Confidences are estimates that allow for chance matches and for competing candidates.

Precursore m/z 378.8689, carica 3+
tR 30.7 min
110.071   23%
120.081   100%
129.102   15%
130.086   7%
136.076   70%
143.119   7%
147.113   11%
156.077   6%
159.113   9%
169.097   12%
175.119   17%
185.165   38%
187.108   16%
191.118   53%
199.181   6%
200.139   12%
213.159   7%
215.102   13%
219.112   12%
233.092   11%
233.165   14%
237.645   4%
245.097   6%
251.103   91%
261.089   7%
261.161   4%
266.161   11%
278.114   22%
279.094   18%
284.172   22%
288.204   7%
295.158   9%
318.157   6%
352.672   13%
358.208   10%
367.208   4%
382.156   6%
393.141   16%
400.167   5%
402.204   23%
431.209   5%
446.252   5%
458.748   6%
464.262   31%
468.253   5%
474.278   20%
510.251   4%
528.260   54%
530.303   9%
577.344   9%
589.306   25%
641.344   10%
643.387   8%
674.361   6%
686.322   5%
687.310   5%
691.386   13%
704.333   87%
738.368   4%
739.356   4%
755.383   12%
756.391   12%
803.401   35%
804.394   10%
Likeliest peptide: AFIVDDGNKR
Confidence: confident
Mass error: +1.7 ppm; Share of listed intensity explained: 37%; Backbone bonds with an ion: 6 of 9; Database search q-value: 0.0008; From protein: Neutral ceramidase (asah2, Q5W7F1); Protein positions: 100-109; Taxon: Danio rerio; Order not shown by the fragments: A1-F2, G7-K9
Peak annotations: immonium F at 120.08, y1 at 175.12, a2 at 191.12, b2 at 219.11, y4²⁺ at 237.65, y5²⁺ at 295.16, y6²⁺ at 352.67, y7²⁺ at 402.20, y8²⁺ at 458.75, y4 at 474.28, y5 at 589.31, y6-H2O at 686.32, y6-NH3 at 687.31, y6 at 704.33, y7 at 803.40
Likely co-fragmented peptide: VDYNLPM[Oxidation]HK/3 at m/z 378.19, with y1 at 147.11, b2 at 215.10, y2 at 284.17, y3 at 431.21, y4 at 528.26, y5 at 641.34, y6 at 755.38

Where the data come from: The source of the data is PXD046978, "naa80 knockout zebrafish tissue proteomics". Sample from Danio rerio. The sample: material: gut; genotype: wild type. Digestion protease: trypsin. Data were collected with HCD fragmentation on Orbitrap Exploris 480.